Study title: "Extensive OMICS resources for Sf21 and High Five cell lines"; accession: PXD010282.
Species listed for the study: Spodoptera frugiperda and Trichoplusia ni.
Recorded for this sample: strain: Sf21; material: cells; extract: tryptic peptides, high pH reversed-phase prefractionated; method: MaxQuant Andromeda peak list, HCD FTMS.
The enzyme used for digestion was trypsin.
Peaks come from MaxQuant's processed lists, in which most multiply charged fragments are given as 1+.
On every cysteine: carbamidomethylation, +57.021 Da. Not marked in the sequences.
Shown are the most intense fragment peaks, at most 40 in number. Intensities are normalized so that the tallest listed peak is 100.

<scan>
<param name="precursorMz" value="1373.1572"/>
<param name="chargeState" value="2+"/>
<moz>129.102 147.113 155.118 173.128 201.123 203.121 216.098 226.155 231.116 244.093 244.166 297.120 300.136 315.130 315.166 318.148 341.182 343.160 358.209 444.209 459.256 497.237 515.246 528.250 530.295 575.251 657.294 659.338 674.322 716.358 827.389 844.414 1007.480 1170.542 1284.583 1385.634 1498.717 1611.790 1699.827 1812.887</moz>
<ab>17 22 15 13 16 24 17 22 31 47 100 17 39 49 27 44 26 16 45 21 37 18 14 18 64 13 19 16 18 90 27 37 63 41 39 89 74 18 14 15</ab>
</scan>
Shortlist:
1. VMSLNEASTNSIITNYYQGEATNPK (almost certain)
Modified residues: none
Chemical formula: C117H185N31O43S
Calculated mass: 2744.2963 Da
Bond coverage: 18 of 24
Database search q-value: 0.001
Order taken from the database: V1-M2, L4-E6, A7-T9, N10-S11
Fragment ions: y1 (147.11), y2 (244.17), y3 (358.21), y4 (459.26), y5 (530.30), y6 (659.34), y7 (716.36), y8 (844.41), y9 (1007.48), y10 (1170.54), y11 (1284.58), y12 (1385.63), y13 (1498.72), y14 (1611.79), y16 (1812.89), b2 (231.12), b3 (318.15), b6 (674.32), y1-H2O (129.10), y2-H2O (226.16), y3-NH3 (341.18), y8-NH3 (827.39), b3-H2O (300.14), b5-NH3 (528.25), b6-NH3 (657.29), a2 (203.12), internal-SL-CO (173.13), internal-SL (201.12), internal-TN (216.10), internal-NE (244.09), internal-NEA-H2O (297.12), internal-NEA (315.13), internal-SLN (315.17), internal-SLNE (444.21)